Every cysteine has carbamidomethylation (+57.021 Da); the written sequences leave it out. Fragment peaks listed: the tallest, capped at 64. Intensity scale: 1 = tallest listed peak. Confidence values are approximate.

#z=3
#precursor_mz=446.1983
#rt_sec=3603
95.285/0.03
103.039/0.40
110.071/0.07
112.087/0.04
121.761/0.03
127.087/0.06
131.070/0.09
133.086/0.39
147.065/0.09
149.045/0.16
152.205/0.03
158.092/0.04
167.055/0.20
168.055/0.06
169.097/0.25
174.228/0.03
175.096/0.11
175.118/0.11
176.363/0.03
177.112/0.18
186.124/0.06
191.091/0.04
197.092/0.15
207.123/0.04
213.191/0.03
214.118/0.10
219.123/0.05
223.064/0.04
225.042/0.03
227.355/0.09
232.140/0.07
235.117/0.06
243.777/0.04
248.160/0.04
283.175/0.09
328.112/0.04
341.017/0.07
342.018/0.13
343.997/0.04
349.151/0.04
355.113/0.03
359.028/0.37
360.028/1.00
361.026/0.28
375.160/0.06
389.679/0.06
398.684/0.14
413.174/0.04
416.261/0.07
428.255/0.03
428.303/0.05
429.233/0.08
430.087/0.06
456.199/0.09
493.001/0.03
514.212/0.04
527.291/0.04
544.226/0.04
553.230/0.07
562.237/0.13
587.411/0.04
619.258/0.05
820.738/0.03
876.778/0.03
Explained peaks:
m/z 175.118: y_1 +R
m/z 232.140: y_2 +G
m/z 416.261: y_4 +AL
m/z 349.151: y_7++ +GGE[Cation:Ca]
m/z 398.684: y_8++ +V
m/z 456.199: y_9++ +D
m/z 562.237: y_11++ +PD
m/z 375.160: y_11+++
m/z 619.258: y_12++ +N
m/z 413.174: y_12+++
m/z 214.118: b_2 +VN
m/z 158.092: y_1-NH3
m/z 389.679: y_8-H2O++
m/z 553.230: y_11-H2O++
m/z 197.092: b_2-NH3
m/z 186.124: a_2
m/z 283.175: a_3
m/z 112.087: Imm-R-NH3
Candidate: VNPDDVGGEALGR with a calcium ion in place of two protons (+37.947 Da) (unlocalised)
Conf.: probable, 90%

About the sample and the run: Derived from Rattus norvegicus. Sample details: strain: Wistar; material: cerebrospinal fluid extracellular vesicles; extract: size-exclusion EV isolation, RIPA lysis, tryptic digest. Proteins were subjected to digestion with trypsin. Instrument = Q Exactive HF-X.